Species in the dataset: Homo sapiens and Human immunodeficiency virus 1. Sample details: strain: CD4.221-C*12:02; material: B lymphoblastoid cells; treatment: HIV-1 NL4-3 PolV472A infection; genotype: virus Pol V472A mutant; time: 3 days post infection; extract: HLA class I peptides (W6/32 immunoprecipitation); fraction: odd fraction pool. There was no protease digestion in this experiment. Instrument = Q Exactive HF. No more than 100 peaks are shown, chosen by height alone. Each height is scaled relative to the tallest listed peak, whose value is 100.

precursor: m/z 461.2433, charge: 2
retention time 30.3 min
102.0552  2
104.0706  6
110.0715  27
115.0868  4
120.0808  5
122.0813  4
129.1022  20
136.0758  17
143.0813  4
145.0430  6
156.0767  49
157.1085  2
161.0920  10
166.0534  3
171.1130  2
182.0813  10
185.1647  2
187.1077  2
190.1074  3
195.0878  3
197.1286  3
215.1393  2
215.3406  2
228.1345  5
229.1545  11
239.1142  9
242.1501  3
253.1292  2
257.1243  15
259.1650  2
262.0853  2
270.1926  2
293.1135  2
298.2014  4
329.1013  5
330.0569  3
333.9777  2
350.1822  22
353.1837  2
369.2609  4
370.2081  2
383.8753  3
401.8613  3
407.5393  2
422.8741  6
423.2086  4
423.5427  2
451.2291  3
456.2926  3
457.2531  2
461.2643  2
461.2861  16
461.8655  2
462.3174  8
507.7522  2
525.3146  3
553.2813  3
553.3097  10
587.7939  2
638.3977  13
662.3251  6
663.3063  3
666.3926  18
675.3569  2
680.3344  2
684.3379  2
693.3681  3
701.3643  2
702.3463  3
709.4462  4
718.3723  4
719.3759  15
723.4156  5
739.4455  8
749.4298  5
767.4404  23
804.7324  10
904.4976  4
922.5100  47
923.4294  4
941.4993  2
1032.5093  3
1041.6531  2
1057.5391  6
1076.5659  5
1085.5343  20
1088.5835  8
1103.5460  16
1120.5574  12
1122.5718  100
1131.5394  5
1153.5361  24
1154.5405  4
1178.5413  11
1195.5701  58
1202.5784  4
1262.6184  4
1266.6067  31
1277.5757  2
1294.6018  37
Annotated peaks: y1 156.0767, immonium H 110.0715, y3 350.1822, y6-H2O 662.3251, a2 115.0868, b2 143.0813, b3 242.1501, y6-NH3 663.3063, y4 451.2291, y6 680.3344, b4-NH3 353.1837, y2 253.1292, b4 370.2081
Likeliest peptide: AAVQTTPPH
How sure: probable, 90%
Molecular formula: C40H64N12O13 | Theoretical neutral mass: 920.4716 Da | Precursor mass error: +0.5 ppm | Intensity explained: 14% | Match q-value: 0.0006 | Order not shown by the fragments: none